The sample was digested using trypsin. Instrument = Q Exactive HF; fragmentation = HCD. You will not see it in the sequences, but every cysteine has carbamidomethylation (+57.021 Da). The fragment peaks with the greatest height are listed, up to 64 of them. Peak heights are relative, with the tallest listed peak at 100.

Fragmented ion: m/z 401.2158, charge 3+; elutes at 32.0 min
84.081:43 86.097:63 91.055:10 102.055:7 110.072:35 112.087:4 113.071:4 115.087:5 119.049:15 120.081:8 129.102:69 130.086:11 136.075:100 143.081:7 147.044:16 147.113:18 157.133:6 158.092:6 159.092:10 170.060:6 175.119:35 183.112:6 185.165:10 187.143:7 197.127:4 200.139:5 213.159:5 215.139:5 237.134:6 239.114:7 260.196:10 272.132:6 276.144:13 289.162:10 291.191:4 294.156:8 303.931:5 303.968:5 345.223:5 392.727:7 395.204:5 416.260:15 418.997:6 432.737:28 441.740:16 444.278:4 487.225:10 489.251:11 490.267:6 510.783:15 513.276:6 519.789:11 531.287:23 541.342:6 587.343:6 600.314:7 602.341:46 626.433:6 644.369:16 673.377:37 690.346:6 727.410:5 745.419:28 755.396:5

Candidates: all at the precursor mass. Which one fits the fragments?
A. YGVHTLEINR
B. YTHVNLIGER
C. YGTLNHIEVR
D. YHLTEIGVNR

A
Count of matched b and y ions: 7 for A, 3 for B, 2 for C and 3 for D.

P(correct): 99%
Fragment annotation: immonium L/I (86.097) | immonium E (102.055) | immonium H (110.072) | immonium R-NH3 (112.087) | immonium Y (136.075) | y1-NH3 (158.092) | y1 (175.119) | int TL-CO (187.143) | int TL-H2O (197.127) | int TL (215.139) | int VH (237.134) | int HT (239.114) | y2-NH3 (272.132) | y2 (289.162) | int GVH (294.156) | int GVHT (395.204) | y7-H2O^2 (432.737) | y7^2 (441.740) | y9-H2O^2 (510.783) | y4-H2O (513.276) | y9^2 (519.789) | y4 (531.287) | y5 (644.369) | y6-H2O (727.410) | y6 (745.419)